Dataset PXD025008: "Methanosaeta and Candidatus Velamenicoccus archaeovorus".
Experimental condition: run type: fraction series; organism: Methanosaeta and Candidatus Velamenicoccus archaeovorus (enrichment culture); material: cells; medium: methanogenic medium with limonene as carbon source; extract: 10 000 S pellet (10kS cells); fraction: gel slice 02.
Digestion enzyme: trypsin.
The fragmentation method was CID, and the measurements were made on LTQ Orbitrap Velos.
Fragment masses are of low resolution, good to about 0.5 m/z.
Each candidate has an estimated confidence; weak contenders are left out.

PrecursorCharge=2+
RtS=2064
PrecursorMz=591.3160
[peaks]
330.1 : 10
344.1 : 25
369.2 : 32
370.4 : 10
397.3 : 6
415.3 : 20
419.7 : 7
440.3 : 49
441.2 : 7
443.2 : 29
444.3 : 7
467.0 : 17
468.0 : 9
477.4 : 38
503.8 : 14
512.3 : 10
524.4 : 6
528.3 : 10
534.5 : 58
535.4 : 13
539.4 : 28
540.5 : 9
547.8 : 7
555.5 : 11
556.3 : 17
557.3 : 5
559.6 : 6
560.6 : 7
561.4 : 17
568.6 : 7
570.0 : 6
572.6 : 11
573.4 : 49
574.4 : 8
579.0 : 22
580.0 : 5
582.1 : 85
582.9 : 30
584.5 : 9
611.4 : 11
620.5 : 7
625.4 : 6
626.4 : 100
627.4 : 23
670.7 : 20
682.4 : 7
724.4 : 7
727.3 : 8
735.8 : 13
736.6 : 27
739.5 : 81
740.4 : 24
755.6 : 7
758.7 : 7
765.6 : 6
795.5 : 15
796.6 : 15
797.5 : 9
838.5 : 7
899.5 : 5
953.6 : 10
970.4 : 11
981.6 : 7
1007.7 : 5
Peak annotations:
369.2 y3
440.3 y4
539.4 y5
626.4 y6
739.5 y7
838.5 y8
953.6 y9
477.4 y9²⁺
344.1 b3
443.2 b4
556.3 b5
1007.7 b10
625.4 b6-H2O
724.4 b7-H2O
795.5 b8-H2O
415.3 a4
528.3 a5
582.1 precursor-H2O²⁺
441.2 y4 M+1
444.3 b4 M+1
540.5 y5 M+1
557.3 b5 M+1
627.4 y6 M+1
740.4 y7 M+1
Proposed peptide: IDDVLSVAGHR (confidence 0.99)
Formula: C50H84N16O17 | Precursor mass error: -2.2 ppm | Matched intensity: 55% | Backbone bonds with an ion: 8 of 10 | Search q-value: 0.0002 | Neutral mass: 1180.617 Da